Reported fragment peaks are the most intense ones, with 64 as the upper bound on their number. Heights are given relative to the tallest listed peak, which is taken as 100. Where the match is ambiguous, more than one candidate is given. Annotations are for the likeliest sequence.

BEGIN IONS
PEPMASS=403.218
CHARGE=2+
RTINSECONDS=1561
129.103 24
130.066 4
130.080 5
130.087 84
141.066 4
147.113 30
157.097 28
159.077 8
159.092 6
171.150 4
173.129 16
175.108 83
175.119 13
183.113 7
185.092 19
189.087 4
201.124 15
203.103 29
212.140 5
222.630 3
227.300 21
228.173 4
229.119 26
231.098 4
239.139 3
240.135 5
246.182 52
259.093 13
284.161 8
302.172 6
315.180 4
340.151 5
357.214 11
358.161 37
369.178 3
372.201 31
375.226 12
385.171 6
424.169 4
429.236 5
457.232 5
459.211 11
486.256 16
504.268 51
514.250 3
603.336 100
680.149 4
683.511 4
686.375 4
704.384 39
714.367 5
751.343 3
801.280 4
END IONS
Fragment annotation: 147.113: y1 | 246.182: y2 | 375.226: y3 | 504.268: y4 | 603.336: y5 | 704.384: y6 | 203.103: b2 | 302.172: b3 | 129.103: y1-H2O | 130.087: y1-NH3 | 228.173: y2-H2O | 357.214: y3-H2O | 486.256: y4-H2O | 686.375: y6-H2O | 185.092: b2-H2O | 284.161: b3-H2O | 175.108: a2 | 173.129: TV-CO internal | 183.113: TV-H2O internal | 201.124: TV internal | 229.119: VE internal | 231.098: EE-CO internal | 259.093: EE internal | 340.151: VEE-H2O internal | 358.161: VEE internal | 457.232: VEEV internal | 459.211: TVEE internal
Peptide: TTVEEVK
Assignment confidence: 0.99
Could also be: nothing close
Modified residues: none; Cleavages seen: 6 of 6; Observed mass: 804.421 Da; Order not shown by the fragments: none

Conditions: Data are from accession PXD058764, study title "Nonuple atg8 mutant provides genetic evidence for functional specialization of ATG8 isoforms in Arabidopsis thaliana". Organism: Arabidopsis thaliana. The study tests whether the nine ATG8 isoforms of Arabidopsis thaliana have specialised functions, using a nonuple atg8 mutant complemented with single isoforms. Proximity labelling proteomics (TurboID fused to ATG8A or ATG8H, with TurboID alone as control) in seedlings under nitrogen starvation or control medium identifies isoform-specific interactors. The proteins underwent trypsin digestion. Measured on Orbitrap Exploris 480 (HCD).